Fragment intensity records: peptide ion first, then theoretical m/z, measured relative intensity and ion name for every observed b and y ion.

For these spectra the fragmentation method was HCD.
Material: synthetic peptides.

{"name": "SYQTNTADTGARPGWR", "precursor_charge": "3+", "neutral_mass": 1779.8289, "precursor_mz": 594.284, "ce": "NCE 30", "data": [[175.12, 3, "y1"], [251.10, 12, "b2"], [379.16, 5, "b3"], [400.22, 1, "y7++"], [450.74, 27, "y8++"], [480.21, 2, "b4"], [508.26, 7, "y9++"], [515.27, 3, "y4"], [543.78, 14, "y10++"], [594.30, 100, "y11++"], [651.32, 30, "y12++"], [701.84, 80, "y13++"], [765.87, 54, "y14++"], [900.48, 1, "y8"]]}

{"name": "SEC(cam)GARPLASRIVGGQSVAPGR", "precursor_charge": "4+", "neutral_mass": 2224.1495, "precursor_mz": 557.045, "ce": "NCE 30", "data": [[165.10, 4, "y3++"], [175.12, 4, "y1"], [200.62, 2, "y4++"], [217.08, 17, "b2"], [329.19, 22, "y3"], [377.11, 3, "b3"], [400.23, 37, "y4"], [499.30, 7, "y5"], [547.28, 2, "b16+++"], [586.33, 11, "y6"], [598.01, 2, "y18+++"], [617.02, 31, "y19+++"], [665.35, 5, "b20+++"], [670.37, 100, "y20+++"], [699.37, 5, "b13++"], [713.38, 10, "y21+++"], [756.39, 10, "b15++"], [820.42, 13, "b16++"], [863.94, 18, "b17++"], [913.47, 4, "b18++"]]}

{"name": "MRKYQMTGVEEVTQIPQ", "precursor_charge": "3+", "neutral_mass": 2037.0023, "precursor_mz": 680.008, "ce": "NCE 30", "data": [[147.08, 22, "y1"], [244.13, 100, "y2"], [288.15, 1, "b2"], [357.21, 2, "y3"], [470.23, 1, "b7++"], [485.27, 1, "y4"], [548.28, 1, "b9++"], [579.31, 1, "b4"], [612.80, 2, "b10++"], [677.32, 11, "b11++"], [707.37, 2, "b5"], [726.85, 8, "b12++"], [777.38, 6, "b13++"], [838.41, 2, "b6"], [841.41, 11, "b14++"], [897.95, 5, "b15++"], [939.45, 1, "b7"], [1095.54, 2, "b9"], [1224.59, 2, "b10"], [1353.63, 2, "b11"], [1452.70, 1, "b12"]]}

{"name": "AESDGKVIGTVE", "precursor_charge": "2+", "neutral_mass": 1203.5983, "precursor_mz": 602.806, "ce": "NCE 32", "data": [[148.06, 88, "y1"], [201.09, 100, "b2"], [247.13, 68, "y2"], [288.12, 10, "b3"], [348.18, 3, "y3"], [403.15, 6, "b4"], [405.20, 7, "y4"], [459.25, 2, "y9++"], [460.17, 4, "b5"], [479.75, 3, "b10++"], [502.77, 1, "y10++"], [518.28, 8, "y5"], [588.26, 14, "b6"], [617.35, 2, "y6"], [687.33, 34, "b7"], [745.45, 2, "y7"], [800.41, 26, "b8"], [802.47, 14, "y8"], [917.49, 11, "y9"], [958.48, 46, "b10"], [1004.53, 52, "y10"], [1057.55, 8, "b11"], [1133.57, 1, "y11"]]}

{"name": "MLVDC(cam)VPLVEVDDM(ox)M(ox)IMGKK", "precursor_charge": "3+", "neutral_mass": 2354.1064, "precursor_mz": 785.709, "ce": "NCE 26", "data": [[147.11, 9, "y1"], [245.13, 81, "b2"], [332.23, 3, "y3"], [344.20, 16, "b3"], [459.23, 7, "b4"], [493.23, 4, "y8++"], [600.28, 4, "y10++"], [714.33, 3, "y12++"], [718.33, 3, "b6"], [819.40, 100, "y14++"], [868.94, 26, "y15++"], [870.42, 4, "y7"], [948.95, 24, "y16++"], [1006.46, 83, "y17++"], [1056.00, 89, "y18++"], [1100.48, 9, "y9"], [1112.54, 12, "y19++"], [1328.59, 10, "y11"], [1637.79, 7, "y14"]]}

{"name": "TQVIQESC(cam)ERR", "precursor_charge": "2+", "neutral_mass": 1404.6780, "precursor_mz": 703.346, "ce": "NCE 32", "data": [[175.12, 32, "y1"], [230.11, 100, "b2"], [329.18, 56, "b3"], [331.22, 30, "y2"], [354.17, 5, "y5++"], [442.27, 9, "b4"], [482.72, 6, "y7++"], [539.26, 13, "y8++"], [570.32, 3, "b5"], [588.79, 17, "y9++"], [620.29, 2, "y4"], [652.82, 9, "y10++"], [699.37, 4, "b6"], [707.33, 16, "y5"], [836.37, 5, "y6"], [946.43, 3, "b8"], [964.43, 9, "y7"], [1075.47, 3, "b9"], [1077.51, 7, "y8"], [1176.58, 5, "y9"], [1231.57, 10, "b10"]]}

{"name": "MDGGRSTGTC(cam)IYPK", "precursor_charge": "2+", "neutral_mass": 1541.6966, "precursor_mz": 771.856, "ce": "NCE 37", "data": [[147.11, 31, "y1"], [244.17, 100, "y2"], [247.07, 7, "b2"], [407.23, 18, "y3"], [512.20, 2, "b10++"], [517.22, 4, "b5"], [648.82, 7, "y12++"], [863.37, 11, "b9"], [1023.40, 37, "b10"], [1026.49, 7, "y9"], [1136.48, 23, "b11"], [1299.55, 24, "b12"]]}

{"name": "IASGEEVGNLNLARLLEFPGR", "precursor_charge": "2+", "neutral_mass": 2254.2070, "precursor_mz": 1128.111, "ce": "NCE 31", "data": [[175.12, 52, "y1"], [185.13, 8, "b2"], [329.19, 39, "y3"], [476.26, 100, "y4"], [586.35, 8, "y10++"], [605.30, 16, "y5"], [699.91, 10, "y12++"], [831.47, 15, "y7"], [834.98, 61, "y15++"], [890.48, 8, "b17++"], [899.50, 70, "y16++"], [970.48, 12, "b10"], [992.53, 11, "y18++"], [1036.05, 21, "y19++"], [1071.57, 12, "y20++"], [1424.75, 10, "b14"], [1779.96, 60, "b17"], [1927.03, 24, "b18"], [1927.04, 24, "y17"]]}

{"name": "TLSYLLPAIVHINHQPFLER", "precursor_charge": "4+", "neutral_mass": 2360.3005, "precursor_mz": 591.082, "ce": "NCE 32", "data": [[175.12, 5, "y1"], [215.14, 25, "b2"], [302.17, 6, "b3"], [304.16, 2, "y2"], [331.19, 3, "y5++"], [417.25, 2, "y3"], [463.75, 1, "y7++"], [465.23, 1, "b4"], [520.77, 1, "y8++"], [525.29, 1, "y13+++"], [557.64, 21, "y14+++"], [564.31, 2, "y4"], [577.31, 2, "y9++"], [578.32, 1, "b5"], [595.34, 3, "y15+++"], [645.84, 13, "y10++"], [661.37, 32, "y5"], [695.37, 10, "y11++"], [716.40, 1, "y18+++"], [751.91, 8, "y12++"], [787.43, 10, "y13++"], [789.43, 5, "y6"], [835.96, 100, "y14++"], [892.50, 15, "y15++"], [899.50, 1, "b16++"], [926.48, 4, "y7"], [949.04, 9, "y16++"], [1040.53, 9, "y8"], [1153.61, 6, "y9"], [1290.67, 6, "y10"], [1389.74, 1, "y11"]]}

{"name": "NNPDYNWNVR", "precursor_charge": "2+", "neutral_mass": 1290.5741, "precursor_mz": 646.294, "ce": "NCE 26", "data": [[175.12, 5, "y1"], [229.09, 32, "b2"], [274.19, 3, "y2"], [326.15, 2, "b3"], [388.23, 7, "y3"], [426.21, 1, "y6++"], [441.17, 1, "b4"], [532.25, 92, "y8++"], [574.31, 10, "y4"], [589.27, 5, "y9++"], [604.24, 1, "b5"], [688.35, 18, "y5"], [718.28, 1, "b6"], [851.42, 19, "y6"], [904.36, 1, "b7"], [966.44, 15, "y7"], [1063.50, 100, "y8"]]}

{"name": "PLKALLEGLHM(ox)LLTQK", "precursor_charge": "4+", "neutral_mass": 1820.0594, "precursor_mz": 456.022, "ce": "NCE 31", "data": [[147.11, 76, "y1"], [211.14, 35, "b2"], [339.24, 35, "b3"], [358.22, 44, "b10+++"], [376.22, 66, "y3"], [407.23, 80, "b11+++"], [410.28, 38, "b4"], [443.74, 57, "y7++"], [489.30, 38, "y4"], [523.36, 44, "b5"], [528.80, 100, "y9++"], [593.32, 95, "y10++"], [602.39, 53, "y5"], [649.86, 45, "y11++"], [749.42, 27, "y6"]]}